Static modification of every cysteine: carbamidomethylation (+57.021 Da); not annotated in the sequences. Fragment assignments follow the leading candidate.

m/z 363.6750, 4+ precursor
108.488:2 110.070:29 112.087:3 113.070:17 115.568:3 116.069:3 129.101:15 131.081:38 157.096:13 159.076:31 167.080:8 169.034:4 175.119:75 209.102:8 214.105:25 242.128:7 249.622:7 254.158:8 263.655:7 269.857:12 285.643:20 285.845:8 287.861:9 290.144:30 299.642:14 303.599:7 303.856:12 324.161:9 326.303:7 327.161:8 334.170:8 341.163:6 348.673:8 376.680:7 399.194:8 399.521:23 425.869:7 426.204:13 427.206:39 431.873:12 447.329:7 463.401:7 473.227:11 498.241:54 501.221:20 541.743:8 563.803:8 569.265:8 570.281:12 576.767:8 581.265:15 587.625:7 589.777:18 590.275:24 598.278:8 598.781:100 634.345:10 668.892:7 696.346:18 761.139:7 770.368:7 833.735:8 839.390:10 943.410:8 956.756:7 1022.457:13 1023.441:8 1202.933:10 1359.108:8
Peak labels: {"y1": 175.12, "y2": 290.14, "y3": 427.21, "y3++": 214.11, "y4": 498.24, "y4++": 249.62, "y6": 696.35, "y6++": 348.67, "y8": 943.41, "y10++": 598.78, "y10+++": 399.52, "y11+++": 431.87, "b2": 159.08, "y9-NH3++": 541.74, "y10-H2O++": 589.78, "y10-NH3++": 590.28, "a2": 131.08, "int AH": 209.10, "int PR": 254.16, "int PRCS": 501.22, "int PPRCS": 598.28, "imm(H)": 110.07, "imm(R-NH3)": 112.09}
Candidate: ASPPRCSPTAHDR
P(correct): 99%
Theoretical neutral mass: 1450.6735 Da | Bonds covered: 8 of 12 | Observed mass: 1450.671 Da

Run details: Recorded for this sample: run type: standard. MS2 fragmentation method: HCD. Origin: chemical peptide synthesis.